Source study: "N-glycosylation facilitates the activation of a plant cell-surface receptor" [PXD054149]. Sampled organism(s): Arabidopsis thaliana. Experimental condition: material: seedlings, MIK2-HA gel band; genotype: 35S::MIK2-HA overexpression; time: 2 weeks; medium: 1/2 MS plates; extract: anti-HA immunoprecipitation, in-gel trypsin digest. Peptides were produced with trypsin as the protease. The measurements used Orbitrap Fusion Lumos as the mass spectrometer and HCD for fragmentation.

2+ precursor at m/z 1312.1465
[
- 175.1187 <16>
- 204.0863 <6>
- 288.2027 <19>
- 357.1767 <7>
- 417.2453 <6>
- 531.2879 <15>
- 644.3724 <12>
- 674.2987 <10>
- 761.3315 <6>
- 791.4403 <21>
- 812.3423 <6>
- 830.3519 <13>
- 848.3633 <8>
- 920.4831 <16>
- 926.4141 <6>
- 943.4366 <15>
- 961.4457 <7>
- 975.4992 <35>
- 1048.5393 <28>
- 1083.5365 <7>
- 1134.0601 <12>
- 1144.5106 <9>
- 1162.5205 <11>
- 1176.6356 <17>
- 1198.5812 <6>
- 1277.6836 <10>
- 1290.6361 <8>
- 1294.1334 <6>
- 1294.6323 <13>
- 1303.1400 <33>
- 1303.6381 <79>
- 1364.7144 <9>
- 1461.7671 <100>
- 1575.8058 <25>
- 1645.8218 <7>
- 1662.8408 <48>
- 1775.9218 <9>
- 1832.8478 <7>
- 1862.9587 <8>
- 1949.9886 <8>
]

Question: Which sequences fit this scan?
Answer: LNETTDSSISNPSTKQEFLNEIR (99%)

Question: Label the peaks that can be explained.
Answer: 175.12 = y1+ | 288.20 = y2+ | 357.18 = b3+ | 417.25 = y3+ | 531.29 = y4+ | 644.37 = y5+ | 674.30 = b6+ | 761.33 = b7+ | 791.44 = y6+ | 830.35 = b8-H2O+ | 848.36 = b8+ | 920.48 = y7+ | 943.44 = b9-H2O+ | 961.45 = b9+ | 975.50 = y17++ | 1048.54 = y8+ | 1083.54 = y19++ | 1134.06 = y20++ | 1144.51 = b11-H2O+ | 1162.52 = b11+ | 1176.64 = y9+ | 1198.58 = y21++ | 1277.68 = y10+ | 1303.14 = precursor-H2O++ | 1303.64 = precursor-NH3++ | 1364.71 = y11+ | 1461.77 = y12+ | 1575.81 = y13+ | 1645.82 = y14-NH3+ | 1662.84 = y14+ | 1775.92 = y15+ | 1832.85 = b17+ | 1862.96 = y16+ | 1949.99 = y17+

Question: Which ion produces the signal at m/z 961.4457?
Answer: m/z 961.4457 is assigned as b9+, that is, the first 9 residues (LNETTDSSI), charge 1+.

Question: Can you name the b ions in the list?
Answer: b3, b6, b7, b8, b9, b11 and b17.

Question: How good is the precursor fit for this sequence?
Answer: The expected m/z is 1312.1459, making the error +0.4 ppm.

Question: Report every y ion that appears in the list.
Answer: y1, y2, y3, y4, y5, y6, y7, y8, y9, y10, y11, y12, y13, y14, y15, y16, y17, y19, y20 and y21.